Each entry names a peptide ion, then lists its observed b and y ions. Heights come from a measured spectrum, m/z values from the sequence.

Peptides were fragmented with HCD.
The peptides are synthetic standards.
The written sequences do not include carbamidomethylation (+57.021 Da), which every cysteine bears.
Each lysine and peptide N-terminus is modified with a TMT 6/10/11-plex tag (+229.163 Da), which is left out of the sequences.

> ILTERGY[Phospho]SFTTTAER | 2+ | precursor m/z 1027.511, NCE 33
175.119;100.0 <y1>,
343.254;42.0 <b1>,
686.429;33.0 <b4>,
456.338;21.0 <b2>,
940.456;18.0 <b14++>,
1212.493;18.0 <y10>,
856.388;17.0 <y14++>,
842.530;16.0 <b5>,
304.162;15.0 <y2>,
577.294;15.0 <y5>,
476.246;14.0 <y4>,
557.386;13.0 <b3>,
678.342;13.0 <y6>,
375.199;12.0 <y3>,
1879.904;12.0 <b14>,
684.801;7.0 <y11++>,
799.846;7.0 <y13++>

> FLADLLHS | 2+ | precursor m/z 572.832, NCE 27
902.555;100.0 <b6>,
243.109;72.0 <y2>,
520.311;64.0 <b7++>,
789.471;45.0 <b5>,
676.387;34.0 <b4>,
469.277;9.0 <y4>,
356.193;4.0 <y3>,
377.239;4.0 <b1>,
490.323;4.0 <b2>,
561.360;4.0 <b3>

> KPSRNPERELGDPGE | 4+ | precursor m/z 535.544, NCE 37
613.348;100.0 <b12+++>,
302.135;25.0 <y3>,
148.060;18.0 <y1>,
664.706;14.0 <b14+++>,
294.218;12.0 <b1++>,
575.005;9.0 <b11+++>,
309.876;8.0 <b4+++>,
347.891;8.0 <b5+++>,
518.304;5.0 <b9+++>,
205.082;4.0 <y2>,
464.311;3.0 <b4++>,
475.289;3.0 <b8+++>,
521.332;3.0 <b5++>,
634.380;3.0 <b7++>,
645.699;3.0 <b13+++>,
386.260;2.0 <b3++>,
423.256;2.0 <b7+++>,
587.428;2.0 <b1>,
776.871;2.0 <y14++>,
919.518;1.0 <b12++>,
1098.506;1.0 <y10>

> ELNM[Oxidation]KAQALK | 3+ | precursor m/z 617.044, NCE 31
560.397;100.0 <y3>,
376.276;96.5 <y1>,
581.339;96.5 <b6++>,
645.368;96.5 <b7++>,
359.213;87.7 <b1>,
688.456;80.7 <y4>,
745.960;79.0 <y9++>,
489.360;77.2 <y2>,
737.429;73.7 <b9++>,
680.887;68.4 <b8++>,
759.493;68.4 <y5>,
545.820;59.7 <b5++>,
558.879;52.6 <y6++>,
472.297;35.1 <b2>,
632.397;31.6 <y7++>,
1473.850;15.8 <b9>,
733.375;10.5 <b4>

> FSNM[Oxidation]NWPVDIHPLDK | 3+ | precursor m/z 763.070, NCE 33
701.440;100.0 <y4>,
376.276;19.0 <y1>,
1025.471;18.0 <b6>,
419.753;12.0 <y5++>,
839.392;12.0 <b5>,
351.223;10.0 <y4++>,
491.303;10.0 <y2>,
1336.619;10.0 <b9>,
604.387;8.0 <y3>,
838.498;8.0 <y5>,
631.869;6.0 <y9++>,
793.885;5.0 <b11++>,
1066.609;5.0 <y7>,
1262.731;5.0 <y9>,
1449.703;5.0 <b10>,
476.295;4.0 <y6++>,
578.314;4.0 <b3>,
725.349;4.0 <b4>,
533.808;3.0 <y7++>,
951.582;3.0 <y6>,
377.239;2.0 <b1>,
1221.592;2.0 <b8>,
464.271;1.0 <b2>,
724.909;1.0 <y10++>,
956.467;1.0 <b14++>

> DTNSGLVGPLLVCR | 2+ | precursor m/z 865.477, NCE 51
704.341;100.0 <b5>,
345.197;87.0 <b1>,
175.119;58.0 <y1>,
817.425;42.0 <b6>,
560.288;32.0 <b3>,
647.320;31.0 <b4>,
446.245;25.0 <b2>,
335.150;15.0 <y2>,
973.515;9.0 <b8>,
916.494;8.0 <b7>,
434.218;6.0 <y3>,
547.302;5.0 <y4>,
814.460;3.0 <y7>,
757.439;2.0 <y6>,
913.529;1.0 <y8>

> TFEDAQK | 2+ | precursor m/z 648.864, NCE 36
575.371;100.0 <y3>,
722.356;98.0 <b4>,
376.276;42.0 <y1>,
331.218;39.0 <b1>,
966.509;37.0 <y6>,
690.398;28.0 <y4>,
607.329;25.0 <b3>,
921.452;25.0 <b6>,
793.393;21.0 <b5>,
504.334;18.0 <y2>,
819.441;18.0 <y5>,
478.286;16.0 <b2>

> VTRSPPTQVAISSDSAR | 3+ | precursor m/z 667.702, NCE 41
333.188;100.0 <y3>,
548.819;71.0 <b8++>,
175.119;66.0 <y1>,
633.872;64.0 <b10++>,
806.400;52.0 <y8>,
598.353;42.0 <b9++>,
622.279;41.0 <y6>,
735.363;28.0 <y7>,
905.469;28.0 <y9>,
293.697;27.0 <b3++>,
1328.680;19.0 <y13>,
834.960;16.0 <b14++>,
329.239;14.0 <b1>,
690.414;12.0 <b11++>,
1231.628;12.0 <y12>,
1033.527;11.0 <y10>,
1096.631;10.0 <b8>,
430.286;9.0 <b2>,
484.790;9.0 <b7++>,
535.247;9.0 <y5>,
1134.575;9.0 <y11>,
586.387;8.0 <b3>,
664.844;8.0 <y13++>,
246.156;7.0 <y2>,
913.994;7.0 <b16++>,
968.573;7.0 <b7>,
337.213;6.0 <b4++>,
434.266;6.0 <b6++>,
733.930;6.0 <b12++>,
1415.713;6.0 <y14>,
673.419;5.0 <b4>,
836.934;5.0 <y16++>,
1266.737;5.0 <b10>,
448.215;4.0 <y4>,
1195.700;3.0 <b9>,
385.740;2.0 <b5++>,
777.446;2.0 <b13++>,
786.410;2.0 <y15++>,
878.476;2.0 <b15++>

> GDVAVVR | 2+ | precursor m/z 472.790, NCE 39
175.119;100.0 <y1>,
572.324;93.0 <b4>,
671.393;59.0 <b5>,
543.361;44.0 <y5>,
402.219;38.0 <b2>,
501.287;22.0 <b3>,
770.461;12.0 <b6>,
444.293;9.0 <y4>,
274.187;6.0 <y2>,
287.192;3.0 <b1>,
373.256;2.0 <y3>,
658.388;2.0 <y6>

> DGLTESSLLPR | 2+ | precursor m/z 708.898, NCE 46
515.303;100.0 <b3>,
272.172;96.0 <y2>,
175.119;92.1 <y1>,
345.197;82.9 <b1>,
745.393;77.6 <b5>,
402.219;76.3 <b2>,
616.350;69.7 <b4>,
832.425;69.7 <b6>,
919.457;52.6 <b7>,
1072.600;36.8 <y10>,
672.404;30.3 <y6>,
385.256;15.8 <y3>,
498.340;11.8 <y4>,
585.372;9.2 <y5>,
801.446;7.9 <y7>,
1032.541;5.3 <b8>,
1015.578;3.9 <y9>

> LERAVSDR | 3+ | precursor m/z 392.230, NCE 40
175.119;100.0 <y1>,
343.254;21.0 <b1>,
377.178;21.0 <y3>,
472.297;15.0 <b2>,
547.283;13.0 <y5>,
476.246;12.0 <y4>,
314.703;9.0 <b3++>,
352.196;5.0 <y6++>,
416.717;4.0 <y7++>,
290.146;3.0 <y2>,
500.785;3.0 <b7++>,
350.221;2.0 <b4++>,
443.271;2.0 <b6++>,
399.755;1.0 <b5++>